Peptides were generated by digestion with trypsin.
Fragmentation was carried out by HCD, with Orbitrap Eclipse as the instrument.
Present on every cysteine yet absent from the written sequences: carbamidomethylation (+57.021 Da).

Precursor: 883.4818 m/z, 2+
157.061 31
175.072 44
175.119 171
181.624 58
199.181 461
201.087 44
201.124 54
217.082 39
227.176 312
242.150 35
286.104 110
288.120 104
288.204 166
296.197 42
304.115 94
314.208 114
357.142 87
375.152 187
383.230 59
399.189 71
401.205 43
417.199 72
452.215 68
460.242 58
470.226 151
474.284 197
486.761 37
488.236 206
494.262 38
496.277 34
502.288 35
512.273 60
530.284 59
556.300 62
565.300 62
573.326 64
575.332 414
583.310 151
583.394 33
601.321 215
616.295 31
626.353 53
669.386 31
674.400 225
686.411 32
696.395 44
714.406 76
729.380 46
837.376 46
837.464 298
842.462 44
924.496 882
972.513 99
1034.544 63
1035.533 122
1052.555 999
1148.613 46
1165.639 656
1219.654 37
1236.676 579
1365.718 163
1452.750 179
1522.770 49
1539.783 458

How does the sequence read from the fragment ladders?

Precursor (2+) at m/z 883.4818: neutral mass 1764.949 Da.

y series, read from the C-terminus, starting from water plus a proton (19.018):
y1 175.119: +156.101 = R
y2 288.204: +113.085 = L/I
y3 474.284: +186.080 = W
y4 575.332: +101.048 = T
y5 674.400: +99.068 = V
y6 837.464: +163.064 = Y
y7 924.496: +87.032 = S
y8 1052.555: +128.059 = Q
y9 1165.639: +113.084 = L/I
y10 1236.676: +71.037 = A
y11 1365.718: +129.042 = E
y12 1452.750: +87.032 = S
y13 1539.783: +87.033 = S
MH+ minus the last y ion: 226.17 = tentatively L/I + L/I

In the b series, reading runs from the N-terminus and begins at a proton (1.007):
b2 227.176: +226.169 = tentatively L/I + L/I
b3 314.208: +87.032 = S
b5 530.284: +216.076 = possibly D + T, or E + S
b6 601.321: +71.037 = A
b7 714.406: +113.085 = L/I
b8 842.462: +128.056 = Q

So far the sequence reads [226.169]SSEALQSYVTWLR, with masses in place of the unread parts. L = Leu or Ile.

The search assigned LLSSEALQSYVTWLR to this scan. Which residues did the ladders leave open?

226.169 = LL (calculated 226.168)
The peptide's calculated mass is 1764.941 Da.

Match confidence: 0.99
Peak assignments:
  1052.56 y8
  924.50 y7
  1165.64 y9
  1236.68 y10
  199.18 a2
  1539.78 y13
  575.33 y4
  227.18 b2
  837.46 y6
  674.40 y5
  601.32 b6
  474.28 y3
  375.15 internal SSEA
  1452.75 y12
  175.12 y1
  288.20 y2
  1365.72 y11
  583.31 b6-H2O
  1035.53 y8-NH3
  314.21 b3
  286.10 internal SSE-H2O
  288.12 internal SEA
  304.12 internal SSE
  714.41 b7
  417.20 internal LSSE
  573.33 a6
  1034.54 y8-H2O
  512.27 b5-H2O
  530.28 b5
  383.23 b4-H2O
  201.12 internal LS
  1522.77 y13-NH3
  1148.61 y9-NH3
  201.09 internal EA
  842.46 b8
  696.40 b7-H2O
  175.07 internal SS
  401.21 internal SEAL
  296.20 b3-H2O
  217.08 internal SE
  1219.65 y10-NH3
  502.29 a5
  242.15 internal LQ
  686.41 a7
  157.06 internal SS-H2O